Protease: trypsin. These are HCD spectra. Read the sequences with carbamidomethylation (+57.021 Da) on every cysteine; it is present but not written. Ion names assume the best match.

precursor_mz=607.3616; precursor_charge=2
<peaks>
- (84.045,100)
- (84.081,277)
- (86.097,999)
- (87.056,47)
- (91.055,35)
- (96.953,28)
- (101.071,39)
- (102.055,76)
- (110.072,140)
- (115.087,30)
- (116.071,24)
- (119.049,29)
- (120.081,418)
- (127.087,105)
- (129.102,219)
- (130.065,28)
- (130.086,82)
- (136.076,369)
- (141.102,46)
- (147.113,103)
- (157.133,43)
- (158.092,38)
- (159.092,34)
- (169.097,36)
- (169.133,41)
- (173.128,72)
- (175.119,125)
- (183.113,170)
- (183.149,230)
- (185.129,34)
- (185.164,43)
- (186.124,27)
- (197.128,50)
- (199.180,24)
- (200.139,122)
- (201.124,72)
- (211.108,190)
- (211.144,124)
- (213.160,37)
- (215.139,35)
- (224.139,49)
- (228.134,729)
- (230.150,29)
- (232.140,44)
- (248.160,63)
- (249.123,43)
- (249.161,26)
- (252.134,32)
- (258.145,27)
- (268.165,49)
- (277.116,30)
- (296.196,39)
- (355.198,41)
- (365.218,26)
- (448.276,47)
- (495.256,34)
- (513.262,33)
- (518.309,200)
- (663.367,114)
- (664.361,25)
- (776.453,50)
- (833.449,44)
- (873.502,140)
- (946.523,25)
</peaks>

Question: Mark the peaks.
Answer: 84.08: imm. K-NH3 | 86.10: imm. L/I | 87.06: imm. N | 129.10: y1-H2O | 130.09: y1-NH3 | 147.11: y1 | 200.14: a2 | 211.11: b2-NH3 | 228.13: b2 | 230.15: y2-H2O | 248.16: y2 | 258.15: int LGS | 268.17: int PLG | 355.20: int PLGS | 448.28: y4 | 663.37: y7 | 776.45: y8 | 873.50: y9

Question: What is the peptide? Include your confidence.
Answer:
#1 LNIPLGSASLTK [99%]

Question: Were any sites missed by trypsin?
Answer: No missed cleavages.